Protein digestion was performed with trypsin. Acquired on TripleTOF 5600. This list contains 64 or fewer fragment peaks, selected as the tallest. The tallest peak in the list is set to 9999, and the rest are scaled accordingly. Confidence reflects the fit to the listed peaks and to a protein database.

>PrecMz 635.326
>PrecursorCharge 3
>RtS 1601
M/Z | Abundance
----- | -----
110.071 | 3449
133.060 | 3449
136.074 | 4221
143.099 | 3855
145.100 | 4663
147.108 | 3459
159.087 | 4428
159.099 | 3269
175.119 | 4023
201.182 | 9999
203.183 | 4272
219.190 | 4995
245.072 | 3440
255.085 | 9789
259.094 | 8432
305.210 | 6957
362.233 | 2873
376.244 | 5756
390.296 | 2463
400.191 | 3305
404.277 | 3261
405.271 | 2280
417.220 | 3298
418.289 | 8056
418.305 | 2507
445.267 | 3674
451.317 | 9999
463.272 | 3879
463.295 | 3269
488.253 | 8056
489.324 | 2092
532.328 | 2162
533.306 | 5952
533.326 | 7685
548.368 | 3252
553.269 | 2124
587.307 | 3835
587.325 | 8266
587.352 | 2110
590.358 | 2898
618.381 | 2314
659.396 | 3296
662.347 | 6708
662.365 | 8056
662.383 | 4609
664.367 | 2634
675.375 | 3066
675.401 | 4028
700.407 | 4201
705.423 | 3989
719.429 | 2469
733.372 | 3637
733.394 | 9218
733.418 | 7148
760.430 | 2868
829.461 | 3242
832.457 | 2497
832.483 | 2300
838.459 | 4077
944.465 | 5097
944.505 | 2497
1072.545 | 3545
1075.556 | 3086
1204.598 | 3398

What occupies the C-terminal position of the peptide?
R = arginine.

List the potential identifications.
1. [iTRAQ8plex]-LDEAVQDEIVANQR 99%

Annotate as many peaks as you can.
175.119 = y1+, 417.220 = y3+, 488.253 = y4+, 587.325 = y5+, 700.407 = y6+, 829.461 = y7+, 944.465 = y8+, 1072.545 = y9+, 418.289 = b1+, 533.326 = b2+, 662.365 = b3+, 733.394 = b4+, 832.483 = b5+, 1075.556 = b7+, 1204.598 = b8+, 400.191 = y3-NH3+, 390.296 = a1+, 305.210 = cleaved tag

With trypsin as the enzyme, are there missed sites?
There are none.

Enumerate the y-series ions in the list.
y1, y3, y4, y5, y6, y7, y8 and y9.

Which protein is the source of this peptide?
UDP-glucose:glycoprotein glucosyltransferase (Ahy_A10g050686, A0A445BA60), residues 401 to 414.

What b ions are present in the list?
b1, b2, b3, b4, b5, b7 and b8.